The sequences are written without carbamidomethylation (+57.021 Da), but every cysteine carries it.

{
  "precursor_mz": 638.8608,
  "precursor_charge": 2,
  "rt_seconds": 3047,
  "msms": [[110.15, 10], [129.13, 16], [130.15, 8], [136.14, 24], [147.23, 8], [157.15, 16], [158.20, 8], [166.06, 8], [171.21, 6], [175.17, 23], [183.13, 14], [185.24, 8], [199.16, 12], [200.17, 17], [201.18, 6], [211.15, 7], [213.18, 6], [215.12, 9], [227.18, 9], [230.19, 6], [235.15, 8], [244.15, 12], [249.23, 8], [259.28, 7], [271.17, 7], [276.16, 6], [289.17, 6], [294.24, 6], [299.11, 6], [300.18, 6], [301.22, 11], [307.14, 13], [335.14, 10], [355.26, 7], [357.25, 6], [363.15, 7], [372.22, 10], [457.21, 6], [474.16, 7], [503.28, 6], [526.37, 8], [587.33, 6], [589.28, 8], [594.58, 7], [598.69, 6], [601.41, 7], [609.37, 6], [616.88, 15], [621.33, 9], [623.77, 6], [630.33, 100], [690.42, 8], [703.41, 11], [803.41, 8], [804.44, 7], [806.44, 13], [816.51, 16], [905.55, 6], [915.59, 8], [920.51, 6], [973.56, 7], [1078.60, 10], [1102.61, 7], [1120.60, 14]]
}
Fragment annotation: no assignments
Leading candidate: no peptide assigned

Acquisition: The sample analysed here came from Salmonella phage SPN3US. Digestion: trypsin. The instrument used was Orbitrap Fusion Lumos. Fragments were measured at unit resolution, so match them within 0.5 m/z.